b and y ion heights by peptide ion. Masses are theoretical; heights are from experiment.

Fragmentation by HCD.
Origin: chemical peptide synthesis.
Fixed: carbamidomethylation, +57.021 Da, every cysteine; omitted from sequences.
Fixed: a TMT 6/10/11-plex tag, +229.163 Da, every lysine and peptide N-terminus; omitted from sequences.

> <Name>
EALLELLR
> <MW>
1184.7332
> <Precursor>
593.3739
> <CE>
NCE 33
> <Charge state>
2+
       m/z     I(rel)        ion
--------------------------------
   785.461        100         b5
   175.119         72         y1
   898.545         54         b6
   401.287         36         y3
   656.418         32         b4
   543.334         30         b3
   827.535         29         y7
   359.213         24         b1
  1011.629         18         b7
   430.250         15         b2
   756.498         11         y6
   643.414          9         y5
   530.330          5         y4
   288.203          4         y2

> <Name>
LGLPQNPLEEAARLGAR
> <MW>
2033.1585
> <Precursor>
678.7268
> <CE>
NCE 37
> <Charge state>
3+
       m/z     I(rel)        ion
--------------------------------
   513.360        100         b3
   761.410         43      y14++
   175.119         37         y1
   400.276         30         b2
   357.722         27       y7++
   422.243         27       y8++
   852.514         27         b6
   343.254         23         b1
   846.463         23      y16++
   591.833         20      y11++
   738.471         20         b5
   930.531         13      b16++
   416.262         10         y4
   303.178          7         y3
   648.855          7      y12++
   714.437          3         y7
   809.959          3      b13++
   817.952          3      y15++
   843.480          3         y8
   895.012          3      b15++

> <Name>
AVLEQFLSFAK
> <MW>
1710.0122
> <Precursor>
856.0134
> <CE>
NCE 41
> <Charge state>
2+
       m/z     I(rel)        ion
--------------------------------
   301.207        100         b1
   400.276         87         b2
   642.402         49         b4
   513.360         44         b3
   770.461         43         b5
   376.276         41         y1
   447.313         32         y2
   681.413         32         y4
   917.529         22         b6
   594.381         21         y3
   794.497         15         y5
   941.566         10         y6
  1030.613         10         b7
  1069.624          5         y7
  1117.646          5         b8
  1198.667          4         y8
  1311.751          3         y9
  1410.819          2        y10

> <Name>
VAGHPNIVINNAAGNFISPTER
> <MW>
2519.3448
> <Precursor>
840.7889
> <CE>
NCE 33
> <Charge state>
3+
       m/z     I(rel)        ion
--------------------------------
   403.230        100       b6++
   459.772         77       b7++
   594.356         65         b4
   509.306         49       b8++
  1091.548         26        y10
  1020.511         22         y9
  1390.671         19        y13
   589.294         17         y5
   565.848         16       b9++
  1162.585         13        y11
  1503.755         13        y14
   457.297         12         b3
   502.262         11         y4
  1276.628         11        y12
   715.409         10      b12++
   175.119          9         y1
   622.869          9      b10++
   679.891          9      b11++
   702.378          8         y6
   849.446          7         y7
   918.536          6         b7
   297.682          5       b4++
   805.452          5         b6
  1017.604          5         b8
   329.239          4         b1
  1602.823          4        y15
   963.489          3         y8
  1244.731          3        b10
   346.208          2       b5++
   836.460          2      b15++